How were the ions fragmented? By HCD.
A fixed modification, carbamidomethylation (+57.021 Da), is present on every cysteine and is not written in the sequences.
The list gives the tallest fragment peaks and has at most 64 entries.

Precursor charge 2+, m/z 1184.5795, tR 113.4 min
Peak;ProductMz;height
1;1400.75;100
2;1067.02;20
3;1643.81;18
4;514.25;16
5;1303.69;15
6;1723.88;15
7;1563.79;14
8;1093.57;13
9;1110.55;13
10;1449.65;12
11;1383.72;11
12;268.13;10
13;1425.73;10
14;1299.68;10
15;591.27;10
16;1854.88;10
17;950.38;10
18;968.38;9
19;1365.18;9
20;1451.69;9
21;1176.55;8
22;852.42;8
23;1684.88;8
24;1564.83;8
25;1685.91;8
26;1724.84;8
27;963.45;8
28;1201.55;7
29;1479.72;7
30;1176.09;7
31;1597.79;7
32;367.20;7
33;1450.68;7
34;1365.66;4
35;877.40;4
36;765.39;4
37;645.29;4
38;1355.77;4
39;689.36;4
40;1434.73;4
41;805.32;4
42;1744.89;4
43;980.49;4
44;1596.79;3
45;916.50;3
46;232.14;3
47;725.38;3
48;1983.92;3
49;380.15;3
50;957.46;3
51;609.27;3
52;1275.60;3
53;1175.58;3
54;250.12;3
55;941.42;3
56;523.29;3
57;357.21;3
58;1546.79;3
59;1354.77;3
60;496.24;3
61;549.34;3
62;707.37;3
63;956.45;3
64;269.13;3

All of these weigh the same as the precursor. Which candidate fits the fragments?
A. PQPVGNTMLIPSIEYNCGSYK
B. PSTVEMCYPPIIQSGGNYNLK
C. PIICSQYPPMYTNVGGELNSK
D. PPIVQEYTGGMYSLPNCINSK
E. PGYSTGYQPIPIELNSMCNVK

B

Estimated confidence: near certain
Identified fragments: 1400.75 y13, 514.25 b5, 1303.69 y12, 1723.88 y15, 1563.79 y14, 1093.57 y10, 1383.72 y13-NH3, 268.13 b3-H2O, 1854.88 y16, 950.38 b8-H2O, 968.38 b8, 852.42 y8, 963.45 y9-NH3, 1176.09 precursor-H2O 2+ M+1, 367.20 b4-H2O, 765.39 y7, 645.29 b6, 805.32 b7, 980.49 y9, 1983.92 y17, 1175.58 precursor-H2O 2+, 357.21 y3-NH3, 1546.79 y14-NH3, 496.24 b5-H2O, 549.34 int PPIIQ